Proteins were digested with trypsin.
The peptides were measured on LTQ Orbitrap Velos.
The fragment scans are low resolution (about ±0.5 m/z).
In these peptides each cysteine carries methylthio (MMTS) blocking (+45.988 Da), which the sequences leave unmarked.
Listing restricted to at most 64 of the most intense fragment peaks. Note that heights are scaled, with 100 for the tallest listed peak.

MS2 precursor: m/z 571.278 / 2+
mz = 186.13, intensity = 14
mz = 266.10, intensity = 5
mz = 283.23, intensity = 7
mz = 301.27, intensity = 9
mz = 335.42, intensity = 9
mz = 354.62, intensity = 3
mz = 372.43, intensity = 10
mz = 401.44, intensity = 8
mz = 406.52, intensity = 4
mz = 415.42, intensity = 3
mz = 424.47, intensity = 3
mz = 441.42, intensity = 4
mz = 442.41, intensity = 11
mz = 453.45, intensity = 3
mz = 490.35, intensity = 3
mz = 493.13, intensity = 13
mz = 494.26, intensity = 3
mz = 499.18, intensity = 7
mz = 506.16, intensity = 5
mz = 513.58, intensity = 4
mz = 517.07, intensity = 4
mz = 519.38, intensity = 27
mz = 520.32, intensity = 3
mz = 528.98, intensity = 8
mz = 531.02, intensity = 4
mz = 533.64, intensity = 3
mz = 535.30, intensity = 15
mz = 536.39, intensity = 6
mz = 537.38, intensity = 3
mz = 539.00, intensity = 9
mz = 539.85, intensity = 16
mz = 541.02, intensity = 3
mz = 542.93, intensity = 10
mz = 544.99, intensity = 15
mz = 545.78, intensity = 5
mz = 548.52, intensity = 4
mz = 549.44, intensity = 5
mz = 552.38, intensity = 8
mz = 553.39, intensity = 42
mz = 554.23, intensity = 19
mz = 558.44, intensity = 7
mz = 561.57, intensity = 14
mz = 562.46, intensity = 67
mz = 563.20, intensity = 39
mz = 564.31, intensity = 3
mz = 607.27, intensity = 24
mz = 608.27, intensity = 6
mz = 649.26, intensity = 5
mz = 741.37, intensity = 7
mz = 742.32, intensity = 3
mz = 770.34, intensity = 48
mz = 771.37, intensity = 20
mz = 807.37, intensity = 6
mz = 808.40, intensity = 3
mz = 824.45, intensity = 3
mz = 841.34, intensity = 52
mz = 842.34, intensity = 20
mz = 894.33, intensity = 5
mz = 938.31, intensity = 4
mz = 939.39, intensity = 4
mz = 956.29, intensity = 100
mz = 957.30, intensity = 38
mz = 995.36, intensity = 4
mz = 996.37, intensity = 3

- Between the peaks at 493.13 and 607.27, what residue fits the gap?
  Spacing 114.14 -> asparagine (N), residue mass 114.04.

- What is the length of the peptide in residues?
  A total of 11 residues.

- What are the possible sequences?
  {"GKDAYNSASTK": "99%"}

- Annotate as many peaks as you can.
  b2+ (186.13) | b3-H2O+ (283.23) | b3+ (301.27) | y3+ (335.42) | b4+ (372.43) | y5+ (493.13) | y5+ 13C (494.26) | b5+ (535.30) | b5+ 13C (536.39) | y10++ (542.93) | prec-H2O++ (562.46) | prec-NH3++ (563.20) | y6+ (607.27) | y6+ 13C (608.27) | b6+ (649.26) | y7+ (770.34) | y7+ 13C (771.37) | b8+ (807.37) | b8+ 13C (808.40) | y8-NH3+ (824.45) | y8+ (841.34) | y8+ 13C (842.34) | b9+ (894.33) | y9+ (956.29) | y9+ 13C (957.30) | b10+ (995.36) | b10+ 13C (996.37)

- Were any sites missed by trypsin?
  The sequence shows 1: after K2.